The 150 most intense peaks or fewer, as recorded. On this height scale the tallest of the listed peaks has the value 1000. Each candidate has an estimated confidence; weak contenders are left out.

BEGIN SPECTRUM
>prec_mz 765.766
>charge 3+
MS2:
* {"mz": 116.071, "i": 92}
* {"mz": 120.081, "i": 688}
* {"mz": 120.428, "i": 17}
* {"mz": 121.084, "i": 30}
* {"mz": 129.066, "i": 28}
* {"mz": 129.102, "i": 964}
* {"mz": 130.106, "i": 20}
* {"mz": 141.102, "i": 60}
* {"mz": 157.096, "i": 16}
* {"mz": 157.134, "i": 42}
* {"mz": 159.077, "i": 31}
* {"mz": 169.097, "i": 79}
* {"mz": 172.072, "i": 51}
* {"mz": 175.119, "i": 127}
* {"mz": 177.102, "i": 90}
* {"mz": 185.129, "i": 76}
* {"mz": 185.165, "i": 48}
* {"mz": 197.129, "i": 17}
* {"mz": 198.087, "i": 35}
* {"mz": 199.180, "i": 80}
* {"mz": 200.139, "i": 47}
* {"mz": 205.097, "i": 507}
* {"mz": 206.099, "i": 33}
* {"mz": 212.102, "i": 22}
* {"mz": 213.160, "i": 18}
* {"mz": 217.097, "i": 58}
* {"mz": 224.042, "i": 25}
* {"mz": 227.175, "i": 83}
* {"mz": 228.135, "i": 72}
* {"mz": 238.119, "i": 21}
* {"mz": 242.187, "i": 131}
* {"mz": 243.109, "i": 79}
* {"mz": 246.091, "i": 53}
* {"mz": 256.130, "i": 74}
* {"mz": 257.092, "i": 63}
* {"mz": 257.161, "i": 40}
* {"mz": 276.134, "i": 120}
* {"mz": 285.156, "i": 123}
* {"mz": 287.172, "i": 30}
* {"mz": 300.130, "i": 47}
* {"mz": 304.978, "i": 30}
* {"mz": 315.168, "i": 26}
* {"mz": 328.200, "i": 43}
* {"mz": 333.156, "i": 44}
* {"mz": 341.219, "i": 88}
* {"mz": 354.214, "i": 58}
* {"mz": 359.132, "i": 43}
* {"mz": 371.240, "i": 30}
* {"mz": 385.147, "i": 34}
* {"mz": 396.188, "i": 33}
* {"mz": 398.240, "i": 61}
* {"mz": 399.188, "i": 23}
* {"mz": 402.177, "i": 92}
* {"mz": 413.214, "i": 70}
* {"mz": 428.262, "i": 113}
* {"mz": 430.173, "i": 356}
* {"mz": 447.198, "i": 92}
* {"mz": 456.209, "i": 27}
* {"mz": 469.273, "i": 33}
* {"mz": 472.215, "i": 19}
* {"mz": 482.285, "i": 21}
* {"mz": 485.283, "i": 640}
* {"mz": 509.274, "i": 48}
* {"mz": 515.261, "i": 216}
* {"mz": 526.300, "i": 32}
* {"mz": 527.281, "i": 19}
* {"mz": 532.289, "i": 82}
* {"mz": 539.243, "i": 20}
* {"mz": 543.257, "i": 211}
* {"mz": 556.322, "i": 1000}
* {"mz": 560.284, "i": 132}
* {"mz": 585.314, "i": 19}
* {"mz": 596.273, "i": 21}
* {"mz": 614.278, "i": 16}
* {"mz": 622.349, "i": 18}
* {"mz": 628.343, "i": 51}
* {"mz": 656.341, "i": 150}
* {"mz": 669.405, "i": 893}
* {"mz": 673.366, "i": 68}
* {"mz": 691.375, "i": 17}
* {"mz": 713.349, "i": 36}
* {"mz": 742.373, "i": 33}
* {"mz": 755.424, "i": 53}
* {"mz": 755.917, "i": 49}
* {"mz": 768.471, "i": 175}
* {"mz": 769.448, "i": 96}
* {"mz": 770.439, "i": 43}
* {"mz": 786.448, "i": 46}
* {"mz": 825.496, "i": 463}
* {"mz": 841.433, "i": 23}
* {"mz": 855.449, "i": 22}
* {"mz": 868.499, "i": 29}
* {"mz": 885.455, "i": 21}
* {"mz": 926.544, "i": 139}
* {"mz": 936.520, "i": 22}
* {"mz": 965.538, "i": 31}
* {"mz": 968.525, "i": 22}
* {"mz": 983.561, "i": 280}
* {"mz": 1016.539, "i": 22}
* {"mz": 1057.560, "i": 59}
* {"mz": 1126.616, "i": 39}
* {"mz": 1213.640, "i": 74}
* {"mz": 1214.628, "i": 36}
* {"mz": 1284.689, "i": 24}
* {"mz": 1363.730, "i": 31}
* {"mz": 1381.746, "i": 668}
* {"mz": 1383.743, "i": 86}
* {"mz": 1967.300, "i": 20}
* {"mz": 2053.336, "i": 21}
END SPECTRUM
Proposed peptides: {"FGAGNILLKPASE[Methyl]GTGVIAGGPVR": "fairly confident"}
PTMs: methylation on E13; Theoretical neutral mass: 2294.2747 Da; Share of listed intensity explained: 83%; Backbone bonds with an ion: 20 of 23; Species: Bacillus subtilis; Order not shown by the fragments: F1-G2, A11-S12, P22-V23
Explained peaks: y1 175.119, y3 371.240, y4 428.262, y5 485.283, y6 556.322, y7 669.405, y8 768.471, y9 825.496, y10 926.544, y11 983.561, y12 1126.616, y14 1284.689, y15 1381.746, y15(2+) 691.375, y16(2+) 755.424, y18(2+) 868.499, b2 205.097, b3 276.134, b4 333.156, b5 447.198, b6 560.284, b7 673.366, b8 786.448, y2-NH3 257.161, y3-NH3 354.214, y15-H2O 1363.730, b5-NH3 430.173, b6-NH3 543.257, b7-NH3 656.341, a2 177.102, a6 532.289, int. GA 129.066, int. GV-CO 129.102, int. PA-CO 141.102, int. GV 157.096, int. IA-CO 157.134, int. AS 159.077, int. PA 169.097, int. GN 172.072, int. IA 185.129, int. VI-CO 185.165, int. PV 197.129, int. IL-CO 199.180, int. NI-CO 200.139, int. GGP 212.102, int. VI 213.160, int. IL 227.175, int. NI 228.135, int. PAS-H2O 238.119, int. LK 242.187, int. AGN 243.109, int. PAS 256.130, int. GNI 285.156, int. GAGN 300.130, int. GTGV 315.168, int. NIL 341.219, int. GNIL 398.240, int. PASE[Methyl] 399.188, int. PASE[Methyl]G 456.209, F immonium 120.081, F immonium M+1 121.084, int. GV-CO M+1 130.106, b2 M+1 206.099

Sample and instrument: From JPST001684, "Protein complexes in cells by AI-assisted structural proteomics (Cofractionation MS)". Species sampled: Bacillus subtilis subsp. subtilis str. 168. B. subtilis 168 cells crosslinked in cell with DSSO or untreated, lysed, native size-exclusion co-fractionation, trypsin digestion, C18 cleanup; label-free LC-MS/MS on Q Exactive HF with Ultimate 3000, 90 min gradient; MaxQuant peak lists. The sample: strain: 168. Protease used: trypsin.